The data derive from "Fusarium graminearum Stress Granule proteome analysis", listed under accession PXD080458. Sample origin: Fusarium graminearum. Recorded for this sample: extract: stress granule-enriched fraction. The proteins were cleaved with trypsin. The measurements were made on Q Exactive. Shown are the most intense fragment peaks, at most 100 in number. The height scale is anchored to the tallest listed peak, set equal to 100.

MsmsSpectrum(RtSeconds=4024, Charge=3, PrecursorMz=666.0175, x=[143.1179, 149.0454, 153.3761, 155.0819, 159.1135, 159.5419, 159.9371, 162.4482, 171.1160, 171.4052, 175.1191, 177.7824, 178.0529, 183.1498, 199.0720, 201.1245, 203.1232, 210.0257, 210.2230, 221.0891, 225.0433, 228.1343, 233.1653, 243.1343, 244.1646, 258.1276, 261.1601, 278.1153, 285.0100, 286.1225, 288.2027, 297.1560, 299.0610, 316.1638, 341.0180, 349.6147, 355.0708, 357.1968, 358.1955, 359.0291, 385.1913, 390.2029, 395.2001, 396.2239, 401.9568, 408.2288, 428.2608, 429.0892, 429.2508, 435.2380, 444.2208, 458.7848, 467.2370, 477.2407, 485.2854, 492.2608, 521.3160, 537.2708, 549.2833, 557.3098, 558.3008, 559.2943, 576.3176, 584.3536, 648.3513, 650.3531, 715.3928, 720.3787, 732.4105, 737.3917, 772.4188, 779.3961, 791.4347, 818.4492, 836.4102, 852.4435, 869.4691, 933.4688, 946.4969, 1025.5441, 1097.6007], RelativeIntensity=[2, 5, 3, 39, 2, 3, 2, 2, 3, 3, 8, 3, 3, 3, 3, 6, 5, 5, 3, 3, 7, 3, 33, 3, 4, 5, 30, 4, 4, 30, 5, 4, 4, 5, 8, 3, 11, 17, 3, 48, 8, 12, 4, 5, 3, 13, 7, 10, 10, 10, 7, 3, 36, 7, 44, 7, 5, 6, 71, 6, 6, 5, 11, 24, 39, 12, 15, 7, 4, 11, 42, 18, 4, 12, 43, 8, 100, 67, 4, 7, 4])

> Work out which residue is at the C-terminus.
Arginine (R).

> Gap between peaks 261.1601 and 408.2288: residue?
Gap 147.0687: phenylalanine (F), residue mass 147.0684.

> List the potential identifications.
FIFLESVAGVPGMVGGM[+15.9949]LR (prob. 0.99)

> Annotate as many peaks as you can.
175.1191 is y1, 288.2027 is y2, 435.2380 is y3, 492.2608 is y4, 549.2833 is y5, 648.3513 is y6, 779.3961 is y7, 390.2029 is y7^2, 836.4102 is y8, 933.4688 is y9, 467.2370 is y9^2, 261.1601 is b2, 408.2288 is b3, 521.3160 is b4, 650.3531 is b5, 737.3917 is b6, 428.2608 is y4-64, 485.2854 is y5-64, 584.3536 is y6-64, 316.1638 is y6-17^2, 715.3928 is y7-64, 772.4188 is y8-64, 869.4691 is y9-64, 818.4492 is b7-18, 946.4969 is b9-18, 233.1653 is a2, 155.0819 is internal-PG, 228.1343 is internal-VAG, 243.1343 is internal-LE, 286.1225 is internal-PGM, 385.1913 is internal-VPGM

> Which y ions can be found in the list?
y1, y2, y3, y4, y5, y6, y7, y8 and y9.